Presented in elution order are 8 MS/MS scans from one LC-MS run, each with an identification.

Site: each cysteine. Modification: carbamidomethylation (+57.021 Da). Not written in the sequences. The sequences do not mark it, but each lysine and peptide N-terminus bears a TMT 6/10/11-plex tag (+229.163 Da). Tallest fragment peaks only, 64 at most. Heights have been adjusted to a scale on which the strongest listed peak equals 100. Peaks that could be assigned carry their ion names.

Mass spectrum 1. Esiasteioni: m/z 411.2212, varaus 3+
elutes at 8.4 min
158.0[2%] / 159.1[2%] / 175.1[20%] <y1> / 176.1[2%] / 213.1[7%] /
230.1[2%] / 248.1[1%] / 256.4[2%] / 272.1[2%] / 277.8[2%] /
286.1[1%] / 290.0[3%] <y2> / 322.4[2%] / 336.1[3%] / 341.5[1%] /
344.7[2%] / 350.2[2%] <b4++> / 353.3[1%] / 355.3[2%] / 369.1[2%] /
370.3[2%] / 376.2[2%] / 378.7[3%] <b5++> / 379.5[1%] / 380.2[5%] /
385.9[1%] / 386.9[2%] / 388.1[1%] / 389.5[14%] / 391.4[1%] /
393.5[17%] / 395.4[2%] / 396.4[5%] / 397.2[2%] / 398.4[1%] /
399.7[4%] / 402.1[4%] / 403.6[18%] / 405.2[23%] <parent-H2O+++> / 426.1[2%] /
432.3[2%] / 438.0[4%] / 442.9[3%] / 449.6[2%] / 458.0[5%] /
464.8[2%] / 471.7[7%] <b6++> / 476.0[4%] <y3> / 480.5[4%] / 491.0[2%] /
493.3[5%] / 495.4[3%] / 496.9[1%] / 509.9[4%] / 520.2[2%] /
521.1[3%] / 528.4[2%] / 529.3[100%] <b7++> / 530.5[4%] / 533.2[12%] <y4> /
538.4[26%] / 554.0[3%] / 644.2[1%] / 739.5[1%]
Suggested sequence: RGQQGWDR
Posterior probability: 0.99
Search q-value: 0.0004

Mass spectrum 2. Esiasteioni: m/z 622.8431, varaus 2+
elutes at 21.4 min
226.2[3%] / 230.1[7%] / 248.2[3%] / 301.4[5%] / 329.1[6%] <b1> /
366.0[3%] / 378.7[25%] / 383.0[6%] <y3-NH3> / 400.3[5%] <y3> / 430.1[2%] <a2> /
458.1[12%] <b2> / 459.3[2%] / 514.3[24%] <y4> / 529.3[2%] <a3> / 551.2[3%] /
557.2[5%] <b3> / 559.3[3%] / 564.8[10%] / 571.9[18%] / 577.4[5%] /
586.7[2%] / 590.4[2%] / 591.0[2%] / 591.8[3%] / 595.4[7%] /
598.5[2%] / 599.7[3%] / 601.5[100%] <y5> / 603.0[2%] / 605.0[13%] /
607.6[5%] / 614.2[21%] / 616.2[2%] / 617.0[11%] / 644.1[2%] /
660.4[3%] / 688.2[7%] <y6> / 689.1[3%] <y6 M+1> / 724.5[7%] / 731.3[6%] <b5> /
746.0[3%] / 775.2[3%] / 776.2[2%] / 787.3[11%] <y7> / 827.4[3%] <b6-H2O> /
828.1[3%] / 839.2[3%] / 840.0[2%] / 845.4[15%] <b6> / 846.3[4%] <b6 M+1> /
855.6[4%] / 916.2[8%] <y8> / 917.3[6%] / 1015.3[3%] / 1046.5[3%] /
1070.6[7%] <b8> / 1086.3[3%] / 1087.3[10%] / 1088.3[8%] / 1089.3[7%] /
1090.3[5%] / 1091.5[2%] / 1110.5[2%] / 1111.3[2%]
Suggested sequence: VEVSSNPQR
Posterior probability: 0.99
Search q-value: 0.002

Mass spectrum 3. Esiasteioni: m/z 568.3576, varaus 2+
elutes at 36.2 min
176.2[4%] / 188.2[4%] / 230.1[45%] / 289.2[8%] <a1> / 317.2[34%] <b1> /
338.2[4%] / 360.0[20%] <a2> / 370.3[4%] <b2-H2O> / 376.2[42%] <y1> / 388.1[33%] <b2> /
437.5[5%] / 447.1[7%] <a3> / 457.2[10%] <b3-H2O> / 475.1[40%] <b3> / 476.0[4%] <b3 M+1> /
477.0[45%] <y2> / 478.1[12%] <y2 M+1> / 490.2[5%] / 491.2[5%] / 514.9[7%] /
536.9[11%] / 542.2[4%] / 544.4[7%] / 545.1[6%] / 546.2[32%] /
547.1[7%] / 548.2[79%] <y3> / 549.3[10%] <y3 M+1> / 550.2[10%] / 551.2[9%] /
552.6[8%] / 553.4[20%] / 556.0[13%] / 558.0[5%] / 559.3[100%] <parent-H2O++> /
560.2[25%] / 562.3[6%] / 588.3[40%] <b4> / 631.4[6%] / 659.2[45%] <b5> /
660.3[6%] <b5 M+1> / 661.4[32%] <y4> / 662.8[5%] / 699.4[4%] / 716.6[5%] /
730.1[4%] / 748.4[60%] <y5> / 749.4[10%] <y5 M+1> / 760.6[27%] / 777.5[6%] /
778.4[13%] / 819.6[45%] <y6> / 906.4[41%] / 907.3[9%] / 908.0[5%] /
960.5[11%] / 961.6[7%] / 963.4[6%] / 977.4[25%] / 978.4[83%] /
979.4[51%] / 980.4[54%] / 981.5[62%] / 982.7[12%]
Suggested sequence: SASLATK
Posterior probability: 0.99
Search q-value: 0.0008

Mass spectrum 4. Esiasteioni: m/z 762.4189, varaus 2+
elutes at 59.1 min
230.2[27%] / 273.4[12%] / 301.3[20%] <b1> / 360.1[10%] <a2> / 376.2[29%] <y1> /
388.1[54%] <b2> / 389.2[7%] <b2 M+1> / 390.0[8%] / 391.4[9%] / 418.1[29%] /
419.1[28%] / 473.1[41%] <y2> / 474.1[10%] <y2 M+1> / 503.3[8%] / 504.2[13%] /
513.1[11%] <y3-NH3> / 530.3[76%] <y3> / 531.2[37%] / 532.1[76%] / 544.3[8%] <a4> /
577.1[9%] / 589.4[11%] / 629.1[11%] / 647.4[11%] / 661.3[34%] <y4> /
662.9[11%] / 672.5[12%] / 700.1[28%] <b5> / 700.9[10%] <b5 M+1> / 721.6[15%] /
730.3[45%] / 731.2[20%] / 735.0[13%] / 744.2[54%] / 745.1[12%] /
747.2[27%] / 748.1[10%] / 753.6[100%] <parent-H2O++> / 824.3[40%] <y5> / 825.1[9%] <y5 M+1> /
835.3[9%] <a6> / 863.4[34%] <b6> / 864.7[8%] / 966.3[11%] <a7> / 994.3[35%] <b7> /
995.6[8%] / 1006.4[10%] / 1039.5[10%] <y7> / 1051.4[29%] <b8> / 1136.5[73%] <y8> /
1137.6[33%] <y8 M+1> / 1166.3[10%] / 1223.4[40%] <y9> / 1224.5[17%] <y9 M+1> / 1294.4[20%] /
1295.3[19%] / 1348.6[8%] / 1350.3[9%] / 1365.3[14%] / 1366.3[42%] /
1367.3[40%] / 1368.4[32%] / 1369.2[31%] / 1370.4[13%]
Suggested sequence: ASPSQYMGPK
Posterior probability: 0.99
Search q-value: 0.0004

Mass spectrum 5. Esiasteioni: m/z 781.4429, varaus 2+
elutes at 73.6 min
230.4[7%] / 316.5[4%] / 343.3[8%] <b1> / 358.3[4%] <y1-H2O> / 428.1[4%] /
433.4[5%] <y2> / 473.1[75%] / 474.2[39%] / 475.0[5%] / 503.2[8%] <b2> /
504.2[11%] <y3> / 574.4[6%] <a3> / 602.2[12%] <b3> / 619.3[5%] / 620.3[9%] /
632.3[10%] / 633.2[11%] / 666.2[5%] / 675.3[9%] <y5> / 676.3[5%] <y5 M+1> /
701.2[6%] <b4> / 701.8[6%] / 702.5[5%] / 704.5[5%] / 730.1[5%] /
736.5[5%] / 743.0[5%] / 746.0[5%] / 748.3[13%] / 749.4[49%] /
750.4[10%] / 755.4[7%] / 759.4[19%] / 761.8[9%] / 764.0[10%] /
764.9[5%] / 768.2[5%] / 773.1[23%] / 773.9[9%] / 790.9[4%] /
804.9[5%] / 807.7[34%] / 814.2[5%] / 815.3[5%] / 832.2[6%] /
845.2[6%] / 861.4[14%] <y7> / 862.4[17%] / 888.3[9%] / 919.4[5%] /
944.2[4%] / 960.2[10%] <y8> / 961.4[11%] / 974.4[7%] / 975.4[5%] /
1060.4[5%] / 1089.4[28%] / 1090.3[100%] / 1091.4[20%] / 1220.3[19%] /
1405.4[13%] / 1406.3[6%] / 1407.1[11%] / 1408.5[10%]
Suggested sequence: ICVVGENGAGK
Posterior probability: 0.90
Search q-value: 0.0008

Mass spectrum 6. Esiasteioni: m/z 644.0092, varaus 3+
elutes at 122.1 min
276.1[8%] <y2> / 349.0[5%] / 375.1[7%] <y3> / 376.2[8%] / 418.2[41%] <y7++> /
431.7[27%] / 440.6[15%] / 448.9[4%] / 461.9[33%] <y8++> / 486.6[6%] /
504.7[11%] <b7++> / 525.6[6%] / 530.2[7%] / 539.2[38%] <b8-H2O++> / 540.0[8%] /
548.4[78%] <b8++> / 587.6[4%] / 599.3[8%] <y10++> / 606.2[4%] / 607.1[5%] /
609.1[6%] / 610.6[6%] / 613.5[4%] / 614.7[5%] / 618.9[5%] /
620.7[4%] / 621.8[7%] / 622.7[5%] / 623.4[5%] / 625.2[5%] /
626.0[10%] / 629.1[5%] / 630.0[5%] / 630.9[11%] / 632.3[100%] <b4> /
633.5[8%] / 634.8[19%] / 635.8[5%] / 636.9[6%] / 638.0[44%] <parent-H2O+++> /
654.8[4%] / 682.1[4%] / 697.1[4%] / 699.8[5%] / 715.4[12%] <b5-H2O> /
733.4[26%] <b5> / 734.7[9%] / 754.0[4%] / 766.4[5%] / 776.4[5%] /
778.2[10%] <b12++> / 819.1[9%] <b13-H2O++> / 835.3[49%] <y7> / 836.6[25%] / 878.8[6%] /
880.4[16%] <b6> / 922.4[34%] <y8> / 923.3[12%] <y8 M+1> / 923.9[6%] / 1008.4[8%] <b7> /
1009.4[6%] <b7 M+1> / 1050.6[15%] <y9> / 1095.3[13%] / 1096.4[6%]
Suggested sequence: TTLSTFQSPEFSVTR
Posterior probability: 0.99
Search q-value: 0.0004

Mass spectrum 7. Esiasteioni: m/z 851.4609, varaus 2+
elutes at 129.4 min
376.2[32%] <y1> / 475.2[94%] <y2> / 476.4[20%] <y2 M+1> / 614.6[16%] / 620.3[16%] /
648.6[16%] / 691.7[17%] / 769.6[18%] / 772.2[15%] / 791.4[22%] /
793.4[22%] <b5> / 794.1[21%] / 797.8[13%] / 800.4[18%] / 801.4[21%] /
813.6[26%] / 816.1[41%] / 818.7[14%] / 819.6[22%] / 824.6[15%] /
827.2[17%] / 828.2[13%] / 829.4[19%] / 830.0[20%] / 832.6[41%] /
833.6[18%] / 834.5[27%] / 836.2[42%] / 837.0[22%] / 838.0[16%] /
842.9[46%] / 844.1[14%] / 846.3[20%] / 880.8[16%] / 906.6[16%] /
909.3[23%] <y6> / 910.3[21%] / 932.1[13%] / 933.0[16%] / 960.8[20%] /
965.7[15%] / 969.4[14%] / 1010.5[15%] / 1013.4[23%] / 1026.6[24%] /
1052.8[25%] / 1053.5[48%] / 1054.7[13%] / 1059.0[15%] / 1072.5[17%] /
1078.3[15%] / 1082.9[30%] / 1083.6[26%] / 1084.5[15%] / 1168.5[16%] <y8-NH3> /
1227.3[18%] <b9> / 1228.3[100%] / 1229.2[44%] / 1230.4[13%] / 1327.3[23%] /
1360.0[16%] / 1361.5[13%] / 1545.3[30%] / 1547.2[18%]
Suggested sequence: LSSFESMTDVK
Posterior probability: 0.90
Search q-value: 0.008

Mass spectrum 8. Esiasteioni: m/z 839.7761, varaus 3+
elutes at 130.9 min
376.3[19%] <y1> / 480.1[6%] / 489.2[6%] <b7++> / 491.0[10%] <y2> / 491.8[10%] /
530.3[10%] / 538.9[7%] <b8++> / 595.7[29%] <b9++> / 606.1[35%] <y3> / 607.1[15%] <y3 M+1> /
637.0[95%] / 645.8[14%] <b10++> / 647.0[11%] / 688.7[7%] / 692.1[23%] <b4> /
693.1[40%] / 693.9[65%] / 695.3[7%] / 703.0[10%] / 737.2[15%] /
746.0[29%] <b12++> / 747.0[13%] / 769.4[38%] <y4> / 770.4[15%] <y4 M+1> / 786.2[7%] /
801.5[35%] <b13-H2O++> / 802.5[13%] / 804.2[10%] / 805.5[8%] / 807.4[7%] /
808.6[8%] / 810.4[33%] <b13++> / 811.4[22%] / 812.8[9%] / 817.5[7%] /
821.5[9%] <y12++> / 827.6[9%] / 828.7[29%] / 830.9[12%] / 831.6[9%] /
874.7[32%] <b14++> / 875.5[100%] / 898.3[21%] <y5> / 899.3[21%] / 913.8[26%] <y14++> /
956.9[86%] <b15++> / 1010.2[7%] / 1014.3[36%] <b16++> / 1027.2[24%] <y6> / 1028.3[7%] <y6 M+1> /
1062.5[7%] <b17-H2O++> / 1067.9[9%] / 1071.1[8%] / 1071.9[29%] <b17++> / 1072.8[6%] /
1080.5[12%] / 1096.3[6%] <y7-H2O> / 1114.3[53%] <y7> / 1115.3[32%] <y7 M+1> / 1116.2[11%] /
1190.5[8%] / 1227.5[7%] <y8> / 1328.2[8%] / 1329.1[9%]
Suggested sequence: DHPIPSTVITISEEYDDK
Posterior probability: 0.99
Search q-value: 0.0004

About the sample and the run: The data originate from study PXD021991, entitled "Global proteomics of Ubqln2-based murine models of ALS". Species listed for the study: Homo sapiens and Mus musculus. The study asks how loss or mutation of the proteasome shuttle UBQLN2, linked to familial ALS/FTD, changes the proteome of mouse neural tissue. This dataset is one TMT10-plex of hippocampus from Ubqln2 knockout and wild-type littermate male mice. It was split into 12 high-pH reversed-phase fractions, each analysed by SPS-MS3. Protein cleavage by trypsin. The data were collected using CID fragmentation. The fragment scans are low resolution (about ±0.5 m/z).